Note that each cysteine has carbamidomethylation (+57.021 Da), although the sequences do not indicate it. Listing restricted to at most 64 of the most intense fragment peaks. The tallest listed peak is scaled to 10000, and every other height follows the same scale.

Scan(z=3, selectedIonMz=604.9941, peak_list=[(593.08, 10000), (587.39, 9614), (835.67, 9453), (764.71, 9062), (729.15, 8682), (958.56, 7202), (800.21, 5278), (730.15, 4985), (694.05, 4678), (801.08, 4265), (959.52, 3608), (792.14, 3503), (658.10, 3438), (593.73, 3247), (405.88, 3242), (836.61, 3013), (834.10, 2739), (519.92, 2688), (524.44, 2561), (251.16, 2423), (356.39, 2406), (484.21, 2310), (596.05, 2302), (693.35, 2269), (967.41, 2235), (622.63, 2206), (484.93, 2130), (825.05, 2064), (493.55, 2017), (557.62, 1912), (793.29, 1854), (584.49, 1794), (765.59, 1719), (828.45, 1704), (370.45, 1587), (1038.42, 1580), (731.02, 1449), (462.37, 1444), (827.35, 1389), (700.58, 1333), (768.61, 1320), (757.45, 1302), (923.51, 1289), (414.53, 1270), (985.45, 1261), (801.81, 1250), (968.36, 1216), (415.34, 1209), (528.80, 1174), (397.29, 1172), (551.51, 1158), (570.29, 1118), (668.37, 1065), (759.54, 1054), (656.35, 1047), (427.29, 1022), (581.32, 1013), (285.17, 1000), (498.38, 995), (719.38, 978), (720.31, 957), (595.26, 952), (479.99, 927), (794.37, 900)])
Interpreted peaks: b4 285.17; b10(2+) or b5 356.39; b6 or b12(2+) 427.29; b7 498.38; y13(2+) 622.63; y14(2+) 658.10; y15(2+) or b10-H2O 693.35; y16(2+) 729.15; y17(2+) 764.71; y18(2+) 800.21; y19(2+) 835.67
Best candidate: AAAAAAAAAAAAQAEVAADKK as its M+1 isotope, probability 0.60; or AAAAAAAAAAASKGVDAGNKR, probability 0.30
The fragments do not clearly separate these candidates.
Neutral mass: 1811.960 Da (M+1 peak)

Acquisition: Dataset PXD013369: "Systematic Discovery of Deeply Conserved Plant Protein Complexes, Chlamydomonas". organism=Chlamydomonas reinhardtii. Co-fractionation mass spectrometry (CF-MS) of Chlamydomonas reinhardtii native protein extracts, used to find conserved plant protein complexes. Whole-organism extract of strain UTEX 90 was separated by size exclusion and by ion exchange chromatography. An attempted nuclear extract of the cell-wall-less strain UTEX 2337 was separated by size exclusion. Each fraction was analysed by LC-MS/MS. The sample: run type: fraction series; strain: UTEX 2337 (cell wall-less); material: whole cells; extract: nuclear extract (CelLytic PN kit); method: size exclusion fractionation (BioSep-SEC-s4000), Orbitrap Fusion; fraction: 27. Proteolytic enzyme: trypsin. Fragment m/z values are accurate only to about 0.5.